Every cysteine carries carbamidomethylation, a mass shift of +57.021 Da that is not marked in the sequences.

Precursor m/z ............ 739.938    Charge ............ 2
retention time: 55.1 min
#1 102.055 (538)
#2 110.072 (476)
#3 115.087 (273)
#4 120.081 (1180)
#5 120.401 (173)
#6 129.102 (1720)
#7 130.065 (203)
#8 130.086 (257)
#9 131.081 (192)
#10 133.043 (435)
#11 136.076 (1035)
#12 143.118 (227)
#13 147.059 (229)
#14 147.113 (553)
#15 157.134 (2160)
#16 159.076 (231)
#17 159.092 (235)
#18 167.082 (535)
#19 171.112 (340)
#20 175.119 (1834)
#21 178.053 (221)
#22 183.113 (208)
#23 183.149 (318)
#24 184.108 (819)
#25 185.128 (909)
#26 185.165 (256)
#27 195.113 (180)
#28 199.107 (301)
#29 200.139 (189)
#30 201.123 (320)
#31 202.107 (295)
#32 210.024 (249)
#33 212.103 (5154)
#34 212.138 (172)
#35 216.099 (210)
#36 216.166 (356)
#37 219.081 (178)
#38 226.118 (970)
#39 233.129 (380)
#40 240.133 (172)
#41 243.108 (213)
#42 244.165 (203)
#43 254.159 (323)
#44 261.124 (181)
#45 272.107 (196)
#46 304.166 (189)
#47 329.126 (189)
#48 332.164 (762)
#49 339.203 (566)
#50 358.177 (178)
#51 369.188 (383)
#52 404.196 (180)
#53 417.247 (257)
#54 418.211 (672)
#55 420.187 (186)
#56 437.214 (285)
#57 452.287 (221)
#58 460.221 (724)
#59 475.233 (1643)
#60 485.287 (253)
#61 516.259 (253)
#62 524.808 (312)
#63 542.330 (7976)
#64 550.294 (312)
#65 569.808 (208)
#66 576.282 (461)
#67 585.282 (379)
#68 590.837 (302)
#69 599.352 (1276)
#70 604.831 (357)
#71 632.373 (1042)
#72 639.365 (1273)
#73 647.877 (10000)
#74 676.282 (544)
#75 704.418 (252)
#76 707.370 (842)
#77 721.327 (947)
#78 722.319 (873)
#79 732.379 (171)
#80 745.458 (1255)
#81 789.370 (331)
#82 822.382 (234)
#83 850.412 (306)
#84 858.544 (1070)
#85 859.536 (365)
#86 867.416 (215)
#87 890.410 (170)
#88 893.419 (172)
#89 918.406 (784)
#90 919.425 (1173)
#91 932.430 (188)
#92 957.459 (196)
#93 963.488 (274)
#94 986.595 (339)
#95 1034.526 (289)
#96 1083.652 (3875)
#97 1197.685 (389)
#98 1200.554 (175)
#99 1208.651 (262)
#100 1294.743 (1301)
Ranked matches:
* AIPNPQLISKLER (99%)
Molecular formula: C66H115N19O19
Theoretical neutral mass: 1477.8617 Da
Explained intensity: 61%
Bonds covered: 11 of 12
Taxon: Ectocarpus siliculosus
Peak annotations:
- 102.055: imm. E
- 157.134: a2
- 175.119: y1
- 183.113: internal IS-H2O
- 184.108: internal PN-CO
- 185.128: b2
- 201.123: internal IS
- 212.103: internal PN
- 226.118: internal PQ
- 304.166: y2
- 339.203: internal PQL
- 417.247: y3
- 437.214: internal PNPQ
- 452.287: internal PQLI
- 485.287: y8-NH3(2+)
- 542.330: y9(2+)
- 590.837: y10-NH3(2+)
- 599.352: y10(2+)
- 632.373: y5
- 639.365: y11-NH3(2+)
- 647.877: y11(2+)
- 704.418: y12(2+)
- 745.458: y6
- 858.544: y7
- 986.595: y8
- 1083.652: y9
- 1197.685: y10
- 1294.743: y11

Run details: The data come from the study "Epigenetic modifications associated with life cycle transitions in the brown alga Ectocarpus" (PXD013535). Organism: Ectocarpus siliculosus. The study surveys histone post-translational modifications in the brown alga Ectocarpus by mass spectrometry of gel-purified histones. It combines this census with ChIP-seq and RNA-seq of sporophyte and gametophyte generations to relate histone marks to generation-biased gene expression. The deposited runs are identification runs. Experimental condition: strain: Ec32; material: histones from isolated nuclei; extract: acid-extracted histones, SDS-PAGE gel band, protease digest. Protein digestion was performed with trypsin. Fragment spectra were generated by HCD and measured on Q Exactive HF-X.